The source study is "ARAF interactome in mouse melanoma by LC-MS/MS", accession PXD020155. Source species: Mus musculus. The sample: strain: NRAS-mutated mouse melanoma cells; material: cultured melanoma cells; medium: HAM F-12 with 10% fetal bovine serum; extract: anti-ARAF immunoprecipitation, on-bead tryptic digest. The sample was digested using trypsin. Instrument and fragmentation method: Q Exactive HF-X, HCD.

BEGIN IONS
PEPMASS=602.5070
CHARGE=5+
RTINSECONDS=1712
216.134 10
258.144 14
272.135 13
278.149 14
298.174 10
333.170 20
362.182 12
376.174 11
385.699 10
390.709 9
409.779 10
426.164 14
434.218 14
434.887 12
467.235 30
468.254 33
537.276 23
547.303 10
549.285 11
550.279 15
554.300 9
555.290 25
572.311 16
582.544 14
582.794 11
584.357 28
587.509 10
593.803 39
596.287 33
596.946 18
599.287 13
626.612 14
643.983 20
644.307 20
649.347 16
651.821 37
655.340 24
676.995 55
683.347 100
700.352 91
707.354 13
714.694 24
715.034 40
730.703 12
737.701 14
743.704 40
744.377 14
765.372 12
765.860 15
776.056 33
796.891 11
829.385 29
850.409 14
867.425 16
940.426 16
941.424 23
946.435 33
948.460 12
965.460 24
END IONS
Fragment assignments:
651.821: y15^2
434.887: y15^3
700.352: y16^2
467.235: y16^3
829.385: y18^2
965.460: y21^2
643.983: y21^3
676.995: y22^3
714.694: y23^3
743.704: y24^3
776.056: y25^3
272.135: b2
468.254: b4
555.290: b5
278.149: b5^2
683.347: b6
390.709: b7^2
867.425: b8
434.218: b8^2
537.276: b15^3
744.377: b21^3
333.170: b6-H2O^2
850.409: b8-NH3
796.891: b15-NH3^2
216.134: internal SK
258.144: internal KE
298.174: internal PSL
715.034: y23^3+i
Suggested sequence: DRPVSQPSLVGSKEEPPPSRSGSGSGGASAK (prob. 0.90)
PTMs: none; Formula: C124H206N40O47; Calculated mass: 3007.4959 Da; Mass error: +0.9 ppm; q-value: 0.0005; Source protein: Serine/threonine-protein kinase WNK1 (Wnk1, P83741); Residues: 161-191; Precursor neutral mass: 3007.499 Da